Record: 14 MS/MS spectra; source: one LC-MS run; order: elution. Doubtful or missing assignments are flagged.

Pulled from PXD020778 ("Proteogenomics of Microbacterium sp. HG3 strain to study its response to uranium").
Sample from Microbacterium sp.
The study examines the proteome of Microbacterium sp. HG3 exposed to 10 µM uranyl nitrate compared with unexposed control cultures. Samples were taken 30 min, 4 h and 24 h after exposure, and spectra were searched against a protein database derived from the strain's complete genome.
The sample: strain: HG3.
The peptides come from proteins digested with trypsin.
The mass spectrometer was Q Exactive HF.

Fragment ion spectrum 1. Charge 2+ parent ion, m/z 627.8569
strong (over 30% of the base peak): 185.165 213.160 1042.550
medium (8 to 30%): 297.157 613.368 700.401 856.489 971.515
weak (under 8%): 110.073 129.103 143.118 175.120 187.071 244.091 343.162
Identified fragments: 613.37: y6, 700.40: y7 +S, 856.49: y9 +GV, 971.52: y10 +D, 1042.55: y11 +A, 213.16: b2 +IV, 129.10: y1-H2O, 185.17: a2, 187.07: internal-AD, 244.09: internal-ADG, 297.16: internal-PAQ, 343.16: internal-VADG
Top hit: IVADGVSPAQVAK
Assignment confidence: good, 90%
Formula: C55H95N15O18
Share of listed intensity explained: 95%
Bond coverage: 5 of 12

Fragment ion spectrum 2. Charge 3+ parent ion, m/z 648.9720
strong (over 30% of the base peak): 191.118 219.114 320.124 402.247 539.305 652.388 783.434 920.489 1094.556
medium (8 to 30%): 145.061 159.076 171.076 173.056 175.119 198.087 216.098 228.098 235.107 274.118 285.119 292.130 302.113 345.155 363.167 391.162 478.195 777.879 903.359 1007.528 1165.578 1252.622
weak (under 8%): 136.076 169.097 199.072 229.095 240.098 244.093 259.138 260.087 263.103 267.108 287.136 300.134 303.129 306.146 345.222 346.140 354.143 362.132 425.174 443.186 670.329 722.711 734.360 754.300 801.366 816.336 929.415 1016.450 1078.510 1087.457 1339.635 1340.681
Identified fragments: 175.12: y1 +R, 345.22: y3 +GI, 402.25: y4 +G, 539.31: y5 +H, 652.39: y6 +I, 783.43: y7 +M, 920.49: y8 +H, 1007.53: y9 +S, 1094.56: y10 +S, 1165.58: y11 +A, 1252.62: y12 +S, 670.33: y13++ +S, 734.36: y15++ +GA, 777.88: y16++ +S, 173.06: b2 +GD, 320.12: b3 +F, 391.16: b4 +A, 478.20: b5 +S, 302.11: b3-H2O, 145.06: a2, 292.13: a3, 363.17: a4, 159.08: internal-AS, 191.12: internal-FA-CO, 198.09: internal-ASG-H2O, 216.10: internal-ASG, 219.11: internal-FA, 235.11: internal-DF-CO, 263.10: internal-DF, 287.14: internal-ASGA, 303.13: internal-SGAS, 306.15: internal-FAS
Top hit: GDFASGASSASSHMIHGGIR
Assignment confidence: firm, 99%
Formula: C80H125N27O28S
Share of listed intensity explained: 80%
Bond coverage: 16 of 19

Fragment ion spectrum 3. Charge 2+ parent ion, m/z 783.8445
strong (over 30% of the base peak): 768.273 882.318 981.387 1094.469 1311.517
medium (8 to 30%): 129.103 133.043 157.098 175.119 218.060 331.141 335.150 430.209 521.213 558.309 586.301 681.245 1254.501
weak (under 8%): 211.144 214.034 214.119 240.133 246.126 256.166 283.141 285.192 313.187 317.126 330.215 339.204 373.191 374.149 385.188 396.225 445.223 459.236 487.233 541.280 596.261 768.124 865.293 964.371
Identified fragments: 175.12: y1 +R, 335.15: y2 +C(cam), 521.21: y4 +GE, 681.25: y5 +C(cam), 768.27: y6 +S, 882.32: y7 +N, 981.39: y8 +V, 1094.47: y9 +L, 1254.50: y10 +C(cam), 1311.52: y11 +G, 157.10: b2 +VG, 256.17: b3 +V, 313.19: b4 +G, 586.30: b6 +C(cam)L, 865.29: y7-NH3, 129.10: a2, 285.19: a4, 558.31: a6, 214.12: internal-VN, 218.06: internal-GC(cam), 317.13: internal-VGC(cam), 331.14: internal-GC(cam)L, 373.19: internal-C(cam)LV, 374.15: internal-GVGC(cam), 430.21: internal-VGC(cam)L, 487.23: internal-C(cam)LVN, 133.04: Imm-C(cam)
Top hit: VGVGC(cam)LVNSC(cam)GEC(cam)R
Assignment confidence: firm, 99%
Formula: C60H103N21O22S3
Share of listed intensity explained: 89%
Bond coverage: 11 of 13

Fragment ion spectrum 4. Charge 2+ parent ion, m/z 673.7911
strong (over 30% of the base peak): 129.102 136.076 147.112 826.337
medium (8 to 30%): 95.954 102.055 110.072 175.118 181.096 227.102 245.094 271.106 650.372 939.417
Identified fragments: 147.11: y1 +K, 826.34: y7, 939.42: y8 +L, 245.09: b2 +M(ox)P, 129.10: y1-H2O, 181.10: b2-CH4SO, 136.08: Imm-Y
Top hit: M(ox)PYLSDMMNTK
Assignment confidence: good, 90%
Formula: C56H91N13O19S3
Share of listed intensity explained: 70%
Bond coverage: 4 of 10

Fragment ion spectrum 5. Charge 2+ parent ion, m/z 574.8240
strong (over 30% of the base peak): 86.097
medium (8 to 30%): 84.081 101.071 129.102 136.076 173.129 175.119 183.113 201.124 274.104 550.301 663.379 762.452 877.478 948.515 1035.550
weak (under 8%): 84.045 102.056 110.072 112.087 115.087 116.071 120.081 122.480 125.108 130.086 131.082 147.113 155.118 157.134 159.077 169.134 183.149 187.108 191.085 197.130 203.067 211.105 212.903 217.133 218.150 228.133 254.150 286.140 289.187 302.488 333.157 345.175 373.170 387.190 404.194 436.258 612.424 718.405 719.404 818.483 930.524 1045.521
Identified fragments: 147.11: y1 +K, 218.15: y2 +A, 289.19: y3 +A, 436.26: y4 +F, 550.30: y5 +N, 663.38: y6 +I, 762.45: y7 +V, 877.48: y8 +D, 948.52: y9 +A, 1035.55: y10 +S, 201.12: b2 +LS, 387.19: b4 +AD, 129.10: y1-H2O, 130.09: y1-NH3, 183.11: b2-H2O, 254.15: b3-H2O, 173.13: a2, 131.08: internal-SA-CO, 159.08: internal-SA, 228.13: internal-IN, 274.10: internal-SAD, 286.14: internal-ADV, 333.16: internal-NFA, 373.17: internal-SADV, 404.19: internal-NFAA, 84.08: Imm-K-NH3, 86.10: Imm-L/I, 120.08: Imm-F
Top hit: LSADVINFAAK
Assignment confidence: good, 90%
Formula: C52H85N13O16
Share of listed intensity explained: 71%
Bond coverage: 10 of 10

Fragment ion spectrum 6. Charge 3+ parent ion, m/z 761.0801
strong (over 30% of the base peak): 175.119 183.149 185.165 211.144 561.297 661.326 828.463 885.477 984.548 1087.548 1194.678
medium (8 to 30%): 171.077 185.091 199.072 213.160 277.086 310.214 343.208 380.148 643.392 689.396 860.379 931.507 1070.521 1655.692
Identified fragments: 175.12: y1 +R, 561.30: y5, 828.46: y8 +PGI, 885.48: y9 +G, 984.55: y10 +V, 1194.68: y12 +PI, 1087.55: b11, 860.38: b9-NH3, 1070.52: b11-NH3, 183.15: internal-PI-CO, 185.09: internal-PS, 185.17: internal-IV-CO, 211.14: internal-PI, 213.16: internal-IV, 310.21: internal-PIV
Top hit: QGVAEHPSAPIPIVGPGIGESIR
Assignment confidence: good, 90%
Formula: C101H165N29O31
Share of listed intensity explained: 81%
Bond coverage: 6 of 22

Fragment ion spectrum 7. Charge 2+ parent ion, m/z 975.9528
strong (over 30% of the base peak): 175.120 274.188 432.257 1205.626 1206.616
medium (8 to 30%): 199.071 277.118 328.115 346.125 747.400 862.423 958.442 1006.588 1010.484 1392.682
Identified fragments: 175.12: y1 +R, 274.19: y2 +V, 747.40: y7, 862.42: y8 +D, 1205.63: y11 +PVF, 346.13: b3 +ESE, 199.07: b2-H2O, 328.12: b3-H2O
Top hit: ESEVDGEPVFDSAISDVR
Assignment confidence: good, 90%
Formula: C82H127N21O34
Share of listed intensity explained: 50%
Bond coverage: 6 of 17

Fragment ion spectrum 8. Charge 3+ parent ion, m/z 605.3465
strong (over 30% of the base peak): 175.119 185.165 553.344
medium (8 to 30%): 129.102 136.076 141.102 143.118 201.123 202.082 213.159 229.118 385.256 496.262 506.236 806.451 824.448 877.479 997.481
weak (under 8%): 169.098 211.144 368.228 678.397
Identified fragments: 175.12: y1 +R, 385.26: y3 +PL, 553.34: y5 +PA, 678.40: b7, 806.45: b8 +Q, 877.48: b9 +A, 368.23: y3-NH3, 143.12: a2, 141.10: internal-PA-CO, 169.10: internal-PA, 201.12: internal-LD-CO, 211.14: internal-PL, 229.12: internal-LD
Top hit: GLTAHVVQALDGVPAPLR
Assignment confidence: good, 90%
Formula: C81H136N24O23
Share of listed intensity explained: 64%
Bond coverage: 6 of 17

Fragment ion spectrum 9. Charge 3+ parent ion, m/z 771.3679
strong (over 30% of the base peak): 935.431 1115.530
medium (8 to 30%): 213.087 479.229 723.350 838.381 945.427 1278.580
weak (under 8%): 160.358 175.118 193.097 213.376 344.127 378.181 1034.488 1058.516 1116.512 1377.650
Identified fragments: 378.18: y3 +C(cam)AK, 479.23: y4 +T, 723.35: y6 +MI, 838.38: y7 +D, 935.43: y8 +P, 1034.49: y9 +V, 945.43: b9, 1058.52: b10 +L, 1115.53: b11 +G, 1278.58: b12 +Y, 1377.65: b13 +V, 213.09: internal-PD, 344.13: internal-PDM
Top hit: LGHTFAC(cam)TGLGYVPDMITC(cam)AK
Assignment confidence: good, 90%
Formula: C101H158N26O30S3
Share of listed intensity explained: 90%
Bond coverage: 9 of 20

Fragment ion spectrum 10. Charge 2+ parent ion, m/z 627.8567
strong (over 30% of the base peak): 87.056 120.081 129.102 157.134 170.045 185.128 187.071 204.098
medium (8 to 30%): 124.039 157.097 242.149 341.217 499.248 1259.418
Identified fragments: 204.10: y2 +NA, 185.13: b2 +AI, 499.25: b5 +ADQ, 187.07: y2-NH3, 157.13: a2, 129.10: internal-GV-CO, 157.10: internal-GV, 242.15: internal-QI, 341.22: internal-QIV, 87.06: Imm-N
Top hit: AIADQIVALGVNA
Assignment confidence: good, 90%
Formula: C55H95N15O18
Share of listed intensity explained: 83%
Bond coverage: 3 of 12

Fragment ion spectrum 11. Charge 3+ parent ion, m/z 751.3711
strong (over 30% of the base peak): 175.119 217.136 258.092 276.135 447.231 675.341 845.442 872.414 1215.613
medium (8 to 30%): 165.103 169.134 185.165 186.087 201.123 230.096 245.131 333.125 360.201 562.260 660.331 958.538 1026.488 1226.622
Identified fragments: 175.12: y1 +R, 360.20: y4 +GGA, 447.23: y5 +S, 562.26: y6 +D, 675.34: y7 +L, 845.44: y9 +GI, 958.54: y10 +I, 1215.61: y12 +PC(cam), 245.13: b2 +IM, 217.14: a2, 186.09: internal-AGG, 230.10: internal-PC(cam)-CO, 258.09: internal-PC(cam), 333.13: internal-AGGM(ox)
Top hit: IMEFALAGGM(ox)PC(cam)IGILDSGGAR
Assignment confidence: tentative, 45%
Close rivals: IMEFAIAGGM(ox)PC(cam)IGILDSGGAR (tentative, 45%)

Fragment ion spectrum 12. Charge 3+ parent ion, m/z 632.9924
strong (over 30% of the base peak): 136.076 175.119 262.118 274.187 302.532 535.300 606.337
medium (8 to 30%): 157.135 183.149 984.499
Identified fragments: 175.12: y1 +R, 535.30: y5, 606.34: y6 +A, 984.50: y9 +NTY, 262.12: b3 +FGG, 136.08: Imm-Y
Top hit: FGGAPIAEAVNTYAAAFAR
Assignment confidence: good, 90%
Formula: C87H129N23O25
Share of listed intensity explained: 65%
Bond coverage: 5 of 18

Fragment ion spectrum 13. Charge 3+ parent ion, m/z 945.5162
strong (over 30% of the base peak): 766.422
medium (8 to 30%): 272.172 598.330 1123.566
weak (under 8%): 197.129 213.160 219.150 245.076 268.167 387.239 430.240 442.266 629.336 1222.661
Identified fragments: 430.24: y4, 598.33: y6 +PA, 766.42: y8 +PA, 1123.57: y11 +DEL, 197.13: internal-PV, 213.16: internal-VL, 245.08: internal-DE, 268.17: internal-APV
Top hit: IAPVLSGITGTTSPGLFVDELPAPAPSAR
Assignment confidence: tentative, 60%

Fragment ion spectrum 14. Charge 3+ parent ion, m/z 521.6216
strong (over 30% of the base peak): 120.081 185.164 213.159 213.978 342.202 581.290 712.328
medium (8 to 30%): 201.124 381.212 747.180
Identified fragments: 381.21: y3 +FSK, 581.29: y5 +AE, 712.33: y6 +M, 213.16: b2 +VL, 342.20: b3 +E, 185.16: a2, 201.12: internal-SI, 120.08: Imm-F
Top hit: VLEVLPSIMAEFSK
Assignment confidence: good, 90%
Formula: C72H119N15O21S
Share of listed intensity explained: 85%
Bond coverage: 5 of 13